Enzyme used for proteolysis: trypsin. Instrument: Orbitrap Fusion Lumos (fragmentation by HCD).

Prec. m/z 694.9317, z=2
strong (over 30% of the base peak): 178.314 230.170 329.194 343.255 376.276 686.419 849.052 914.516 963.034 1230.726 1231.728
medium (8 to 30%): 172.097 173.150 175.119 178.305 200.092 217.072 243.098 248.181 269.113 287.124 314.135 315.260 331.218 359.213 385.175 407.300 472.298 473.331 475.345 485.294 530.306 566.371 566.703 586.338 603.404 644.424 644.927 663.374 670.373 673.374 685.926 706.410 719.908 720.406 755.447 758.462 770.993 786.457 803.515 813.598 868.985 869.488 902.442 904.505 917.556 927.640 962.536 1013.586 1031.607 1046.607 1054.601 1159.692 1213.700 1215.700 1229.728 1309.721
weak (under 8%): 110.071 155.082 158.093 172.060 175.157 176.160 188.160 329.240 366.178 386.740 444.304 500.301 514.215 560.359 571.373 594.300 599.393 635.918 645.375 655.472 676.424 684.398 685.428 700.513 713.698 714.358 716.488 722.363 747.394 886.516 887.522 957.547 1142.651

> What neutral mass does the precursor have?
(m/z − 1.00728) × 2 = 1387.849 Da.

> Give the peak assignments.
y1 376.276 | y2 475.345 | y3 603.404 | y4 716.488 | y5 803.515 | y6 917.556 | y7 1046.607 | b1 343.255 | b2 472.298 | b3 586.338 | b4 673.374 | b5 786.457 | b6 914.516 | b7 1013.586 | a1 315.260 | a2 444.304 | a4 645.375 | a5 758.462 | a6 886.516 | precursor-H2O++ 685.926 | precursor-NH3++ 686.419 | intact tag 230.170

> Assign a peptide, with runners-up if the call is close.
[TMT6plex]-IENSLQVK[TMT6plex] (99%)

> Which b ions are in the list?
b1, b2, b3, b4, b5, b6 and b7.

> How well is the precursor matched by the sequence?
The calculated m/z comes out at 694.9293, for an error of +3.4 ppm.

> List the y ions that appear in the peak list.
y1, y2, y3, y4, y5, y6 and y7.

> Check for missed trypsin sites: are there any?
Missed cleavages: none.